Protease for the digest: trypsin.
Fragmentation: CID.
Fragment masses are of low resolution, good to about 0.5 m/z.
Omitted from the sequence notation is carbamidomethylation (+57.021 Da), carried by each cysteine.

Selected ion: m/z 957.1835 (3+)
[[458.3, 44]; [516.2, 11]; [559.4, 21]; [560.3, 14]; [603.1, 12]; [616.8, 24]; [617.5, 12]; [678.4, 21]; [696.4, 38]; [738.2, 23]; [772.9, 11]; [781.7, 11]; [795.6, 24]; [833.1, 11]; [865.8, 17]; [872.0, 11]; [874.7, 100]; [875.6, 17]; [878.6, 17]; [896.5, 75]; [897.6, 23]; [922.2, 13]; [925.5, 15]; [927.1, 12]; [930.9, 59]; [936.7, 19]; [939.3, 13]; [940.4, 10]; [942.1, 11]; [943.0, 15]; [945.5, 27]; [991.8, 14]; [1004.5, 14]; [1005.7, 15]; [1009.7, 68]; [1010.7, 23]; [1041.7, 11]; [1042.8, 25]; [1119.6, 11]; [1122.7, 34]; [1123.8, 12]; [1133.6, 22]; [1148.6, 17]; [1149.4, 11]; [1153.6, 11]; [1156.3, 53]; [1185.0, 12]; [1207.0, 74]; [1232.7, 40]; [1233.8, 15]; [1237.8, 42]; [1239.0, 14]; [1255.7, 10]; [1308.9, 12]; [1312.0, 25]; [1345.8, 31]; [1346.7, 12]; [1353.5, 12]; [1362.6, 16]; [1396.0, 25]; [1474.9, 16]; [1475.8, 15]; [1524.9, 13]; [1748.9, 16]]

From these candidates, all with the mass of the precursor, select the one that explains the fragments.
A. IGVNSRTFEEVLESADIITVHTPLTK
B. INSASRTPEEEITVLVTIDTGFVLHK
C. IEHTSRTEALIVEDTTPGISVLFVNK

Option A: IGVNSRTFEEVLESADIITVHTPLTK.

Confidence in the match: 0.99
Matched peaks: y4 458.3 | y5 559.4 | b11^2+ or y17-H2O^3+ 616.8 | y6-H2O 678.4 | y6 696.4 | b13^2+ 738.2 | b14^2+ 781.7 | y7 795.6 | b16^2+ 874.7 | y8-H2O 878.6 | y8 896.5 | y8 iso1 897.6 | b17-H2O^2+ 922.2 | b17^2+ 930.9 | b9 1004.5 | y9 1009.7 | y9 iso1 1010.7 | y10 1122.7 | y10 iso1 1123.8 | b10 1133.6 | b21^2+ 1156.3 | b22^2+ 1207.0 | b11 1232.7 | b11 iso1 1233.8 | y11 1237.8 | y11 iso1 1239.0 | y12 1308.9 | b24^2+ 1312.0 | b12 1345.8 | b12 iso1 1346.7 | b25-H2O^2+ 1353.5 | b25^2+ 1362.6 | y13 1396.0 | b13 1474.9 | b13 iso1 1475.8 | y14 1524.9